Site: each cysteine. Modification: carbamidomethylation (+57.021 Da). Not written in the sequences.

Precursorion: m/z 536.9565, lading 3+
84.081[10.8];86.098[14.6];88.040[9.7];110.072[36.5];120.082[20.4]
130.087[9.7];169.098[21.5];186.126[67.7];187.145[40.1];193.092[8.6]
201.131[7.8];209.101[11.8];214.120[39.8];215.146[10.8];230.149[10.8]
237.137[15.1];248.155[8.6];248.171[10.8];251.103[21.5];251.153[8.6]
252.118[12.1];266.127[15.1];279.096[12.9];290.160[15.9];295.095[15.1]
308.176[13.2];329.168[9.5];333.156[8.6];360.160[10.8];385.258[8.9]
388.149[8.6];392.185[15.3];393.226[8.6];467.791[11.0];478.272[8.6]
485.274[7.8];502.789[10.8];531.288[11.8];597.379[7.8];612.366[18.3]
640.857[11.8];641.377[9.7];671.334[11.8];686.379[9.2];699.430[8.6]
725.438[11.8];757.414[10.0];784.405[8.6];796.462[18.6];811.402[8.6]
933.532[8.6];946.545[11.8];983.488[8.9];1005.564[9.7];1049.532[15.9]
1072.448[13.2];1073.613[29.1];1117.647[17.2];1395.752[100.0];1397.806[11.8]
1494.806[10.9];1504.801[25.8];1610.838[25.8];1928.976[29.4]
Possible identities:
  NVDYLAHAIHQVTK | 99%
Mods: none | Mass error: +3.5 ppm | Matched intensity: 41% | Backbone bonds with an ion: 8 of 13 | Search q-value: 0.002 | Precursor neutral mass: 1607.848 Da | Residues the ladder does not order: I9-K14
Identified fragments: immonium K-NH3 = 84.081 | immonium L/I = 86.098 | immonium D = 88.040 | immonium H = 110.072 | y1-NH3 = 130.087 | a2 = 186.126 | b2 = 214.120 | y2-H2O = 230.149 | int DYL = 392.185 | int LAHA = 393.226 | y9²⁺ = 502.789 | p-NH3³⁺ = 531.288 | y11²⁺ = 640.857 | y6 = 725.438 | y7 = 796.462 | y8 = 933.532 | y10 = 1117.647 | y12 = 1395.752 | y13 = 1494.806

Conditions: The sample is from Schistosoma haematobium. Adult/egg ES from 72 h serum-free Basch culture, tegument by freeze/thaw/vortex, SEA by urea/SDS lysis; OFFGEL fractionation (24 fractions) or in-solution trypsin digest; C18 nanoLC, TripleTOF 5600 DDA (IDA, top 20). Protein cleavage by trypsin. Recorded on TripleTOF 5600.